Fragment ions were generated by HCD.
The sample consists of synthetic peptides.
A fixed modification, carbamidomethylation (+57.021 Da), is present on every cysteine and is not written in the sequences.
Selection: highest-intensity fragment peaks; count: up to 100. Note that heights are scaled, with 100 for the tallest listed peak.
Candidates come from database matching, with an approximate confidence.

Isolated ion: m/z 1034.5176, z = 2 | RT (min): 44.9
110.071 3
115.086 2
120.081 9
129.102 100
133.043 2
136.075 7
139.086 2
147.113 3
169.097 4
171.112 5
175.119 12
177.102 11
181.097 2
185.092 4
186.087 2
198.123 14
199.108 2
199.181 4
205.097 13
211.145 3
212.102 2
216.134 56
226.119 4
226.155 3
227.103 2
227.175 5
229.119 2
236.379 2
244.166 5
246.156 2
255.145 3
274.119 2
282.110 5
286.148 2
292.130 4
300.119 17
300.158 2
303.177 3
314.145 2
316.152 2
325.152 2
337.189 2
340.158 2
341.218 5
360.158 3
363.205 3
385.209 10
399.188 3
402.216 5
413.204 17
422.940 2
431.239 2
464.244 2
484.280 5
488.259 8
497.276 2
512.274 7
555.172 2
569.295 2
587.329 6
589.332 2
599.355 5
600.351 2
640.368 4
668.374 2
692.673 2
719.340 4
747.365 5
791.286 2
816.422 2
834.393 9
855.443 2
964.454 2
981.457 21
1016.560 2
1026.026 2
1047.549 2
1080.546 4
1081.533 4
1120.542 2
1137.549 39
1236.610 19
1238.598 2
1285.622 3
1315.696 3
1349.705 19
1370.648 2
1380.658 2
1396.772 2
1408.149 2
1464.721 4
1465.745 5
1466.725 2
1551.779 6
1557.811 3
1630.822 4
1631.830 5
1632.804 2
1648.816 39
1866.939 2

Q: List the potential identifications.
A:
- GFSKPSDLVGVFSCVGGAGAR, 99%

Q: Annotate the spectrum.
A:
y12	1137.549
y17	1648.816
y10	981.457
y13	1236.610
y14	1349.705
int PSD	300.119
int PSDL	413.204
b2	205.097
y1	175.119
a2	177.102
int DLVG	385.209
immonium F	120.081
y9	834.393
y6	488.259
int PSDLV	512.274
y16	1551.779
y7	587.329
int PSD-H2O	282.110
y8	747.365
y17-H2O isotope	1631.830
b4-H2O	402.216
y11	1080.546
y17-H2O	1630.822
y15	1464.721
b7	719.340
b3	292.130
int FSK	363.205
y3	303.177
int GGA	186.087
y5	431.239
int PSDLVG	569.295
y3-NH3	286.148
y12-NH3	1120.542
y2	246.156
int SDL	316.152
immonium C(cam)	133.043
b3-H2O	274.119